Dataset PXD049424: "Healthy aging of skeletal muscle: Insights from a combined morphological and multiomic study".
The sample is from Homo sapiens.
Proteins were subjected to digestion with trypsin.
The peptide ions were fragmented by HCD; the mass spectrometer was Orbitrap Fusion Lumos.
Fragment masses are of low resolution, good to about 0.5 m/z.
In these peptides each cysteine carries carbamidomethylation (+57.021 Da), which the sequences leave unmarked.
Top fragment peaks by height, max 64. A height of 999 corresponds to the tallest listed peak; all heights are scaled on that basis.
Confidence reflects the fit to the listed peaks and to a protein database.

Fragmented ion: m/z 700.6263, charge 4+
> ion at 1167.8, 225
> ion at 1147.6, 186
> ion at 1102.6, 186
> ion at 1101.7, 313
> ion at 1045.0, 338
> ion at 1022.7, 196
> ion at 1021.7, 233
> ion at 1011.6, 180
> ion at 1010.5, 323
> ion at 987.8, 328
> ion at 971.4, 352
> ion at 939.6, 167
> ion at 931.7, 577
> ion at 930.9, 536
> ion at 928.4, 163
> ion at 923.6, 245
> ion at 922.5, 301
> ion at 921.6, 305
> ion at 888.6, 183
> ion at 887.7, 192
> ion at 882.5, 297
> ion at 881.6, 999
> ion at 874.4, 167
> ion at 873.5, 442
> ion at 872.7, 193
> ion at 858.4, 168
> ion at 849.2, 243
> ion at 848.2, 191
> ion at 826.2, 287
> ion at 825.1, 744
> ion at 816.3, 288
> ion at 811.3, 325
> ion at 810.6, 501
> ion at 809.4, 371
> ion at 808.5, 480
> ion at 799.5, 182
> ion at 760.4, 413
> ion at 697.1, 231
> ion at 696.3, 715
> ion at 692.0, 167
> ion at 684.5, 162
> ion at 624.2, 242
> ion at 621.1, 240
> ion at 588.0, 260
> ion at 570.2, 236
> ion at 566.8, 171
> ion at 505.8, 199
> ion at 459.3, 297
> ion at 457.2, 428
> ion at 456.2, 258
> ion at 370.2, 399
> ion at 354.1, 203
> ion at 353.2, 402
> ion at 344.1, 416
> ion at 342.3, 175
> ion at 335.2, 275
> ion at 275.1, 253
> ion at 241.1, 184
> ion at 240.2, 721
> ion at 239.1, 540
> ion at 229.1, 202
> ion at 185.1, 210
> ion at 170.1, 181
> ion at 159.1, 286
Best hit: QKLPMDLLVLEDEKHHGAQSAALQK, high
Formula: C122H203N35O38S; Calculated mass: 2798.4749 Da; Precursor mass error: +0.4 ppm; Bonds covered: 13 of 24; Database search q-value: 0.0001; Organism: Homo sapiens; Residues whose order the peaks leave open: Q1-L3, P4-M5, D6-L7, D12-K14, A18-A21, A22-L23, Q24-K25
Peak labels: 881.6 -> y16^2+, 825.1 -> y15^2+, 239.1 -> b2-H2O, 930.9 -> y17^2+, 873.5 -> y9, 760.4 -> y14^2+, 370.2 -> b3, 987.8 -> y18^2+, 1010.5 -> y10, 1101.7 -> y20^2+, 459.3 -> y4, 816.3 -> y8, 588.0 -> y16^3+, 275.1 -> y2, 621.1 -> y17^3+, 229.1 -> a2, 505.8 -> y10^2+, 1147.6 -> y11, 1011.6 -> y10 13C, 342.3 -> a3, 874.4 -> y9 13C, 939.6 -> b8